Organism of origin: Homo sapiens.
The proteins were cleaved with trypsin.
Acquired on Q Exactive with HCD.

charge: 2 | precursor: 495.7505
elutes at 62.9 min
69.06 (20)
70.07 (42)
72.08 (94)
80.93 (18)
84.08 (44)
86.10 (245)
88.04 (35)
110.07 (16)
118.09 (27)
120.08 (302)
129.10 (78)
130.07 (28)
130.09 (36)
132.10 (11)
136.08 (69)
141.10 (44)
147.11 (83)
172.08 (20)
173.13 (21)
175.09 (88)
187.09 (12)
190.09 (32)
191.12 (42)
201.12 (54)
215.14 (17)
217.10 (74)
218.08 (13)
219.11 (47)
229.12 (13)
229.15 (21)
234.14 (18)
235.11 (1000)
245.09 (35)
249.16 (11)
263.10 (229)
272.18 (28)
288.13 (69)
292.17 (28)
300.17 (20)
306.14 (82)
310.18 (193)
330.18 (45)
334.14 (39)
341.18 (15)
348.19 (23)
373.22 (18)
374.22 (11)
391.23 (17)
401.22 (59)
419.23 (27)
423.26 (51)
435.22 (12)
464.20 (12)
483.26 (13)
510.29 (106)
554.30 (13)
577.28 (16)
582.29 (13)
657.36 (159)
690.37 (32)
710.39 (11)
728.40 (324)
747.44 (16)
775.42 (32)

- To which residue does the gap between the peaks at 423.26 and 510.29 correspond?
  The gap amounts to 87.03; the matching residue is serine (S) at residue mass 87.03.

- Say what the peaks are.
  - 147.11: y1 +K
- 310.18: y2 +Y
- 423.26: y3 +L
- 510.29: y4 +S
- 657.36: y5 +F
- 728.40: y6 +A
- 263.10: b2 +DF
- 334.14: b3 +A
- 129.10: y1-18
- 130.09: y1-17
- 292.17: y2-18
- 710.39: y6-18
- 245.09: b2-18
- 88.04: a1
- 235.11: a2
- 306.14: a3
- 173.13: int. SL-28
- 191.12: int. FA-28
- 201.12: int. SL
- 219.11: int. FA
- 330.18: int. FSL-18
- 348.19: int. FSL
- 419.23: int. AFSL
- 84.08: immonium K-17
- 86.10: immonium L/I
- 120.08: immonium F
- 136.08: immonium Y

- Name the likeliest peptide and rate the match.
  DFAFSLYK
Posterior probability: 99%
Next best: -

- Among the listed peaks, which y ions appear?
  y1, y2, y3, y4, y5 and y6.

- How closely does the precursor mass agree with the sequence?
  The error is +0.6 ppm relative to the theoretical m/z of 495.7502.